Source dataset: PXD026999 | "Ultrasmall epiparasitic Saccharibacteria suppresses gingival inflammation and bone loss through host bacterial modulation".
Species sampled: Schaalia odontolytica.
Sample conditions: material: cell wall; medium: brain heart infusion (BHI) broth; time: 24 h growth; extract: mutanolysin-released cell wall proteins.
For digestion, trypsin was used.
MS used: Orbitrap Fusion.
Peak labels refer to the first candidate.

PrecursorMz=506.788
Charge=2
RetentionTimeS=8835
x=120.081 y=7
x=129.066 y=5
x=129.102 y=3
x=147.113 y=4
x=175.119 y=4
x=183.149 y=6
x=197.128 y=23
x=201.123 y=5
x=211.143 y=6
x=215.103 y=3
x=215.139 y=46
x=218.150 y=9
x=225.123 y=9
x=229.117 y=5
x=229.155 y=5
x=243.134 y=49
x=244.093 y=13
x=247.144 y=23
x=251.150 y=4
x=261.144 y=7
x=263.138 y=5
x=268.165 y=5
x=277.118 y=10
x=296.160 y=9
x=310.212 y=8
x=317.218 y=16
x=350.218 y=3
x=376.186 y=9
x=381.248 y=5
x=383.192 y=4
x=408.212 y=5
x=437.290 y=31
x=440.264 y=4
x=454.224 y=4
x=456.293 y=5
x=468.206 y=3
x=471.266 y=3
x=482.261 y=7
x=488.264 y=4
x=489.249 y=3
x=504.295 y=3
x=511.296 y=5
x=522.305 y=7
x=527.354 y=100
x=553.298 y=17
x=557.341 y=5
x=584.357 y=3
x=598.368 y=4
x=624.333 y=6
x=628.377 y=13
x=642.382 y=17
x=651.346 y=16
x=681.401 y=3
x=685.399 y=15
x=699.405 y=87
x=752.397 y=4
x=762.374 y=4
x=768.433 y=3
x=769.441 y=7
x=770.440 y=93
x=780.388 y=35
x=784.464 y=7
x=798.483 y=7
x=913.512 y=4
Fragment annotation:
129.066 → internal AG
129.102 → y1-H2O
147.113 → y1
183.149 → internal PI-CO
201.123 → y2-NH3
211.143 → internal PI
215.139 → a2
218.150 → y2
225.123 → b2-H2O
243.134 → b2
244.093 → internal AGD
296.160 → b3-H2O
310.212 → internal PIV
317.218 → y3
381.248 → internal PIVA
383.192 → internal GDPI
468.206 → b5-H2O
527.354 → y5
642.382 → y6
699.405 → y7
770.440 → y8
Call: ELAGDPIVAK, probability 99%
Modified residues: none
Molecular formula: C45H77N11O15
Monoisotopic mass: 1011.5601 Da
Bonds covered: 7 of 9
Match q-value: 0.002
Precursor neutral mass: 1011.561 Da